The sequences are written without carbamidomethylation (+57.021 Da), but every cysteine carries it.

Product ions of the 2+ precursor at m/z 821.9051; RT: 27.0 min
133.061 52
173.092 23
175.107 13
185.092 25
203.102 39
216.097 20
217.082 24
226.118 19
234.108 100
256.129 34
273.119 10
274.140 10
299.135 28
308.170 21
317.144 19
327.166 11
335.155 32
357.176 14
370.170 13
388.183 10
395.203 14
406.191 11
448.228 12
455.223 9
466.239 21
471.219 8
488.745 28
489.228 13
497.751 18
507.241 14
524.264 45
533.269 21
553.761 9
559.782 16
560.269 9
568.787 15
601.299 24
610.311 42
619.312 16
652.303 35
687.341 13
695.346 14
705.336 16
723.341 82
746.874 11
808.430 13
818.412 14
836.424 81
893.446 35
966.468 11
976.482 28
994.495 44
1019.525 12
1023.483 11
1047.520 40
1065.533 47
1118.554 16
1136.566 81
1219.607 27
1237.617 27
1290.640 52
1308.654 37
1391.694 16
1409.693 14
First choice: IGHSAGEALGTAATATTN (99%)
PTMs: none
Elemental formula: C67H111N21O27
Calculated mass: 1641.7958 Da
Share of listed intensity explained: 88%
Bond coverage: 14 of 17
From protein: Uncharacterized protein (SMACR_06292, A0A8S8ZWH9)
Protein positions: 368-385
Measured neutral mass: 1641.796 Da
Order taken from the database: I1-H3, G6-E7
Explained peaks:
m/z 234.11: y2
m/z 723.34: b8
m/z 836.42: b9
m/z 1136.57: b13
m/z 133.06: y1
m/z 1290.64: b15-H2O
m/z 1065.53: b12
m/z 524.26: b12-H2O²⁺
m/z 994.50: b11
m/z 610.31: b14-H2O²⁺
m/z 1047.52: b12-H2O
m/z 203.10: internal TT
m/z 1308.65: b15
m/z 893.45: b10
m/z 652.30: b7
m/z 256.13: internal TAT-H2O
m/z 335.16: y3
m/z 976.48: b11-H2O
m/z 488.75: b11-H2O²⁺
m/z 1219.61: b14-H2O
m/z 1237.62: b14
m/z 185.09: internal TT-H2O
m/z 217.08: y2-NH3
m/z 173.09: internal TA
m/z 466.24: b5
m/z 533.27: b12²⁺
m/z 308.17: b3
m/z 216.10: y2-H2O
m/z 317.14: y3-H2O
m/z 497.75: b11²⁺
m/z 1118.55: b13-H2O
m/z 705.34: b8-H2O
m/z 1391.69: b16-H2O
m/z 619.31: b14²⁺
m/z 559.78: b13-H2O²⁺
m/z 568.79: b13²⁺
m/z 507.24: y5
m/z 395.20: b4
m/z 1409.69: b16
m/z 695.35: a8
m/z 818.41: b9-H2O
m/z 175.11: internal TT-CO
m/z 489.23: y5-H2O
m/z 808.43: a9
m/z 448.23: b5-H2O
m/z 746.87: b17-H2O²⁺
m/z 406.19: y4
m/z 388.18: y4-H2O
m/z 274.14: internal TAT
m/z 560.27: y6-H2O

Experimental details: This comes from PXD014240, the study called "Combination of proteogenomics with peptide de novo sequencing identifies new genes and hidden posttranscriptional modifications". The sample was prepared from Sordaria macrospora. The sample: strain: R19027 (wild type); genotype: wild type; genome: PRJNA391581; material: mycelium; time: 7 days; medium: BMM liquid medium; method: trypsin digestion, pH 8. Digestion protease: trypsin.